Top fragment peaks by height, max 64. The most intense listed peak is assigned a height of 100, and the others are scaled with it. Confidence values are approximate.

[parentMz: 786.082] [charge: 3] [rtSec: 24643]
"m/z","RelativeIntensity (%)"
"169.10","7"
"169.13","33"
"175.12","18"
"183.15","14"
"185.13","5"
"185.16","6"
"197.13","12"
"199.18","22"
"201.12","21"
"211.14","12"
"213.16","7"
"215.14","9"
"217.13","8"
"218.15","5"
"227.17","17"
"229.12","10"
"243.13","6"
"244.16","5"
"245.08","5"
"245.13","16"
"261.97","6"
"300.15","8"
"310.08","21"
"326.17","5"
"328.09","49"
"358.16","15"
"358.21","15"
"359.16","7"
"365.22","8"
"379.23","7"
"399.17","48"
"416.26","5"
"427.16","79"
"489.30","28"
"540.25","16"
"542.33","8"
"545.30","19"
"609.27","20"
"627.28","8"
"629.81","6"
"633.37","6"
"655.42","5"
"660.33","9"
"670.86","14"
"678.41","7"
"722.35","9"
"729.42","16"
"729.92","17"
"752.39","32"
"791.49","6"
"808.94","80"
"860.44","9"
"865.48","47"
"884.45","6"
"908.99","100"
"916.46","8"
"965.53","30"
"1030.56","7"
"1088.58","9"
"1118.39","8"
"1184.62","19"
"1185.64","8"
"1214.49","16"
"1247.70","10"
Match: C[+39.9949]SPVLSIIYRPVQTVDEQLR
Reliability: 70%
Other candidates: none
Measured neutral mass: 2355.224 Da
Identified fragments: 169.13 (internal-PV-CO), 175.12 (y1), 185.16 (internal-VL-CO), 197.13 (internal-PV), 199.18 (internal-II-CO), 201.12 (internal-LS), 213.16 (internal-VL), 227.17 (internal-II), 245.08 (internal-DE), 310.08 (b3-H2O), 328.09 (b3), 399.17 (a4), 416.26 (y3), 427.16 (b4), 540.25 (b5), 545.30 (y4), 609.27 (b6-H2O), 627.28 (b6), 660.33 (y5), 670.86 (y11^2), 722.35 (b7-H2O), 752.39 (y12^2), 808.94 (y13^2), 860.44 (y7), 865.48 (y14^2), 908.99 (y15^2), 965.53 (y16^2), 1184.62 (y10)

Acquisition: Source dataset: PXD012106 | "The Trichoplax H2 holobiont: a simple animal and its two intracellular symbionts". Sample from Trichoplax sp. H2. Sample details: material: whole animals. Digestion: trypsin. The measurements used Q Exactive as the mass spectrometer and HCD for fragmentation.